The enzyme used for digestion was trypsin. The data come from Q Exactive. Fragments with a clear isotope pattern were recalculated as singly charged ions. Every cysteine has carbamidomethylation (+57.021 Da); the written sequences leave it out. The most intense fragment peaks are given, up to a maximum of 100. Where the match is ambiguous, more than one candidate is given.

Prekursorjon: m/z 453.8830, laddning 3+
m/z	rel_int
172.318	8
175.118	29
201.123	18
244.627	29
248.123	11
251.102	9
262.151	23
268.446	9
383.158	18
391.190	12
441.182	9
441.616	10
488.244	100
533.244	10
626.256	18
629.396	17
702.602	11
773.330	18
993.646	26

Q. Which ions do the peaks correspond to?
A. {"175.118": "y1", "262.151": "y2", "391.190": "y3", "488.244": "y4", "244.627": "y4^2", "626.256": "b5", "773.330": "b6", "201.123": "a2"}

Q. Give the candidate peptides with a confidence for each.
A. DLMHEFVPESR
Chance of being right: 99%
Lower-ranked matches: -

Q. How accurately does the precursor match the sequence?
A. The error is -1.3 ppm, given a calculated m/z of 453.8836.

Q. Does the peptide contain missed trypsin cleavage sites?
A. Missed sites: 0.